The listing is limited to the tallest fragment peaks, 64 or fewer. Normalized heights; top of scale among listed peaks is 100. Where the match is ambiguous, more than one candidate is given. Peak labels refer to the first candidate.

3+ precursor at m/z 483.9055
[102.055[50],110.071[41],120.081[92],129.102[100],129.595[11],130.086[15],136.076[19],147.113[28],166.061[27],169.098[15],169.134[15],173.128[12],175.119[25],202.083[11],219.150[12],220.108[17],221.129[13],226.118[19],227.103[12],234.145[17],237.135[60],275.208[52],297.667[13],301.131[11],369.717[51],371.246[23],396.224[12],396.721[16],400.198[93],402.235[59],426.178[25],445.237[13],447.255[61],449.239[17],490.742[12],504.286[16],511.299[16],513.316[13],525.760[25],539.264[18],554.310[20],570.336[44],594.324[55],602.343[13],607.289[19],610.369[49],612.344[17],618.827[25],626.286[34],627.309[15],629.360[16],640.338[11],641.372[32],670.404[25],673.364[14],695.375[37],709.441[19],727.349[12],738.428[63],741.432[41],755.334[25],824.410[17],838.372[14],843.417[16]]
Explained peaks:
ion	m/z
y1	147.113
y2	275.208
y4	447.255
y5	594.324
y5²⁺	297.667
y6	695.375
y7	824.410
y9²⁺	525.760
y10²⁺	607.289
b2	237.135
b3	400.198
b6	755.334
y1-H2O	129.102
y1-NH3	130.086
y2-NH3²⁺	129.595
b7-H2O	838.372
imm E	102.055
imm H	110.071
imm F	120.081
imm Y	136.076
Best hit: VHYPEETFGDKK (confidence 99%)
PTMs: none
Precursor mass error: +0.7 ppm
Intensity explained: 46%
Protein: tRNA pseudouridine synthase A (truA, B2UNB6)
Protein positions: 251-262
Observed mass: 1448.695 Da
Stretches of unproven order: V1-H2, P4-E5, G9-D10
Apparently also in the isolation window: NDPAGPLGAR [z=2] - y1 175.119, y5 513.316, y6 570.336, y7 641.372, y8 738.428

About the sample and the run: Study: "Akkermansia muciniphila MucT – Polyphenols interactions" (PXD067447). Organism(s): Akkermansia muciniphila ATCC BAA-835. Conditions of this sample: strain: MucT (ATCC BAA-835); material: cells; medium: basal medium; treatment: vehicle control; time: 12 h. Digested with trypsin. Instrument: Orbitrap Exploris 480; fragmentation: HCD.